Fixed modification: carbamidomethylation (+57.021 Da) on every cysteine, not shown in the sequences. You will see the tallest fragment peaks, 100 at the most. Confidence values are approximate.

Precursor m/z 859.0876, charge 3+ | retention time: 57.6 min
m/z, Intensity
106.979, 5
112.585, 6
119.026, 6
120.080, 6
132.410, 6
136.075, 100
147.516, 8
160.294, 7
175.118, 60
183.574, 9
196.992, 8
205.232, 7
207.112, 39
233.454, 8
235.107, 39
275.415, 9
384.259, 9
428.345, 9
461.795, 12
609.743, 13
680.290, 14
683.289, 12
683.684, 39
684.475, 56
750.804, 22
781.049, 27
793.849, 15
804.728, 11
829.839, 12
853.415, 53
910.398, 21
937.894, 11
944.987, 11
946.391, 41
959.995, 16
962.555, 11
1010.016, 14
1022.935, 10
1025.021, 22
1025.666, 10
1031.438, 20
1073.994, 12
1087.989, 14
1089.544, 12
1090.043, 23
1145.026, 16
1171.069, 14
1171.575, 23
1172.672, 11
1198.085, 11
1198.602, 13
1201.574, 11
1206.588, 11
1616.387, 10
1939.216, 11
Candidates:
1) YAYEGGNPSLQPANIYDLGLLLR with a calcium ion in place of two protons (+37.947 Da) (unlocalised) (0.40)
2) other (0.60)
Peak identities: 136.075 Y immonium, 175.118 y1, 207.112 a2, 235.107 b2, 384.259 y3-NH3, 684.475 y6, 781.049 y21 3+, 804.728 y22 3+, 853.415 p-NH3 3+, 962.555 y8, 1089.544 y20 2+, 1090.043 y20 2+ M+1, 1171.069 y21 2+, 1171.575 y21 2+ M+1, 1172.672 y10-NH3, 1198.085 y22-NH3 2+, 1206.588 y22 2+

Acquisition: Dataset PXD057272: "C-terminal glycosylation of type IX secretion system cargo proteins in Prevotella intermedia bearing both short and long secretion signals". The sample was obtained from Prevotella intermedia ATCC 25611 = DSM 20706. Recorded for this sample: strain: ATCC 25611; medium: brain-heart infusion and tryptic soy broth with hemin, vitamin K and cysteine; time: 24 h growth. Proteins were cut into peptides with trypsin. The instrument was Orbitrap Fusion Lumos.